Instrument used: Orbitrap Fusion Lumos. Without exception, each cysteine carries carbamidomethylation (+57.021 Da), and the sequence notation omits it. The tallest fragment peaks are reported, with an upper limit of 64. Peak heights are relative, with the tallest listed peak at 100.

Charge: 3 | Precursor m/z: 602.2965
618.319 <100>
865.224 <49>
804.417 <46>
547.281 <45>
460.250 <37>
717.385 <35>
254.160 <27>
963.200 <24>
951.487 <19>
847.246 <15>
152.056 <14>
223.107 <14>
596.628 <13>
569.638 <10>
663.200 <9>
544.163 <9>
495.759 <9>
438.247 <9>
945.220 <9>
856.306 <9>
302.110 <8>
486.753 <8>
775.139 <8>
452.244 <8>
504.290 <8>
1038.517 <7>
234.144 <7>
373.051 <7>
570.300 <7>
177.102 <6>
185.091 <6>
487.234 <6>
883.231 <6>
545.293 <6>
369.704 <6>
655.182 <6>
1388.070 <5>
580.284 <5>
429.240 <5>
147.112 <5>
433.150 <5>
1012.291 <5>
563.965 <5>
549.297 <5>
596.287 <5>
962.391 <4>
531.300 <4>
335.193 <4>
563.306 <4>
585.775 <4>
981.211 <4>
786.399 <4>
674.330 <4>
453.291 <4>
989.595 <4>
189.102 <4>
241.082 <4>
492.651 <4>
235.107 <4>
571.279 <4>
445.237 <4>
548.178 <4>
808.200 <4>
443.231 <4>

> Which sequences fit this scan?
{"RPAKS(+79.97)FSFSVASPTSR": "good"}

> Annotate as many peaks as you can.
internal-SP at 185.091, internal-FS at 235.107, b(2) at 254.160, b(6)-H3PO4(2+) at 335.193, b(8)-H3PO4(2+) at 452.244, b(4) at 453.291, y(4) at 460.250, b(9)-H3PO4(2+) at 495.759, b(10)-H3PO4(2+) at 545.293, y(5) at 547.281, parent-H3PO4(3+) at 569.638, parent-H2O(3+) at 596.287, y(6) at 618.319, y(7) at 717.385, y(8) at 804.417, y(9) at 951.487, y(10) at 1038.517

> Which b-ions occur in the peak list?
b2 and b4.

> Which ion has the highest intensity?
m/z 618.319 is y(6): the last 6 residues (ASPTSR), charge 1+.

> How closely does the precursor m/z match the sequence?
That is an error of +0.4 ppm, since the calculated m/z is 602.2962.

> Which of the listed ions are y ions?
y4, y5, y6, y7, y8, y9 and y10.